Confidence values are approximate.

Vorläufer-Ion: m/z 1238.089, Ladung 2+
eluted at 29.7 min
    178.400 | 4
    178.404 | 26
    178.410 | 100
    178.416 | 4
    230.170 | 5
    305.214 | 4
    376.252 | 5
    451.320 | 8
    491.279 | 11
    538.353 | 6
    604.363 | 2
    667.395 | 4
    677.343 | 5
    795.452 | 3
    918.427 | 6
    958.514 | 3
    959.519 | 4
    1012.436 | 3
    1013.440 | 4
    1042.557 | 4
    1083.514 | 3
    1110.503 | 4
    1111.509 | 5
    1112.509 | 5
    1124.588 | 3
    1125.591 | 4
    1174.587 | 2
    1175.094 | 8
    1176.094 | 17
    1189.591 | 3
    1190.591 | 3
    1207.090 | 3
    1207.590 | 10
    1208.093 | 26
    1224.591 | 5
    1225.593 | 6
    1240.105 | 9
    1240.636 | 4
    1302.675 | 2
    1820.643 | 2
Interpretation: [TMTpro]-ADGESC[Carbamidomethyl]SVLM[Oxidation]M[Oxidation]YQESK[TMTpro], almost certain
Chemical formula: C90[13C]14H169N21[15N]4O37S3
Monoisotopic mass: 2474.1624 Da
Matched intensity: 19%
Bond coverage: 9 of 15
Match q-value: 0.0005
Organism: Bos taurus
Measured neutral mass: 2474.163 Da
Residues the ladder does not order: G3-E4, S5-V8, L9-M11
Explained peaks:
    178.400 | 4 "unknown"
    178.404 | 26 "unknown"
    178.410 | 100 "unknown"
    178.416 | 4 "unknown"
    230.170 | 5 "unknown"
    305.214 | 4 "intact tag"
    376.252 | 5 "b1"
    451.320 | 8 "y1"
    491.279 | 11 "b2"
    538.353 | 6 "y2"
    604.363 | 2 "unknown"
    667.395 | 4 "y3"
    677.343 | 5 "b4"
    795.452 | 3 "y4"
    918.427 | 6 "unknown"
    958.514 | 3 "y5"
    959.519 | 4 "unknown"
    1012.436 | 3 "unknown"
    1013.440 | 4 "unknown"
    1042.557 | 4 "unknown"
    1083.514 | 3 "unknown"
    1110.503 | 4 "b8"
    1111.509 | 5 "b8 iso1"
    1112.509 | 5 "b8 iso2"
    1124.588 | 3 "unknown"
    1125.591 | 4 "unknown"
    1174.587 | 2 "unknown"
    1175.094 | 8 "unknown"
    1176.094 | 17 "unknown"
    1189.591 | 3 "unknown"
    1190.591 | 3 "unknown"
    1207.090 | 3 "unknown"
    1207.590 | 10 "unknown"
    1208.093 | 26 "unknown"
    1224.591 | 5 "unknown"
    1225.593 | 6 "unknown"
    1240.105 | 9 "unknown"
    1240.636 | 4 "unknown"
    1302.675 | 2 "unknown"
    1820.643 | 2 "unknown"

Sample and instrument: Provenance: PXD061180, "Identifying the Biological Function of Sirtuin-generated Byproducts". Sample from Homo sapiens. Conditions of this sample: strain: HCT116; material: cell lysate; extract: soluble fraction after 48-58 °C heat gradient; multiplexed treatments: water control, O-acetyl-ADP-ribose, ADP-ribose, nicotinamide, NAD, AMP (1 mM each). The enzyme used for digestion was trypsin. The instrument was Orbitrap Fusion Lumos, and the fragmentation method was HCD.